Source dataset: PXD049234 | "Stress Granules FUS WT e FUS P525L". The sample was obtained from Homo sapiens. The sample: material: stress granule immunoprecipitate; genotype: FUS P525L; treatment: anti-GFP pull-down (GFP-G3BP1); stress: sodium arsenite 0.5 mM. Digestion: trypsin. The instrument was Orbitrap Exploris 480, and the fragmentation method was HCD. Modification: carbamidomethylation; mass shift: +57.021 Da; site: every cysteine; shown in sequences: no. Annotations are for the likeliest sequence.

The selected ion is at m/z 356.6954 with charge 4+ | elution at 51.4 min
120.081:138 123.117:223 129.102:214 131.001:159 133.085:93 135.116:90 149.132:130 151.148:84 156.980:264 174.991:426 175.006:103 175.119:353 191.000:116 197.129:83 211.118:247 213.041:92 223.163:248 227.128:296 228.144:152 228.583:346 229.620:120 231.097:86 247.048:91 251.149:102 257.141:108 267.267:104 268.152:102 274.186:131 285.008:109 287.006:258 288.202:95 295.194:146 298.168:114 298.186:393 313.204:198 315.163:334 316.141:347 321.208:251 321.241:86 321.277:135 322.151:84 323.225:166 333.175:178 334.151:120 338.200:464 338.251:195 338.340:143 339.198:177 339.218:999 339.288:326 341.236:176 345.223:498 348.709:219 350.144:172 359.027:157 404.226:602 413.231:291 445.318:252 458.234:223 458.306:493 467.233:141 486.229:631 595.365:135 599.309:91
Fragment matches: 175.119 = y1, 274.186 = y2, 345.223 = y3, 458.306 = y4, 595.365 = y5, 298.186 = y5^2+, 348.709 = y6^2+, 413.231 = y7^2+, 228.144 = b2, 486.229 = b4, 599.309 = b5, 404.226 = y7-H2O^2+, 211.118 = b2-NH3, 458.234 = a4
Rank 1: AREEIETHIAVR
Confidence: 99%
Mods: none
Elemental formula: C60H102N20O20
Monoisotopic mass: 1422.7579 Da
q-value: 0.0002
Protein match: RNA-binding protein MEX3A (MEX3A, A1L020)
Protein positions: 280-291
Order taken from the database: A1-R2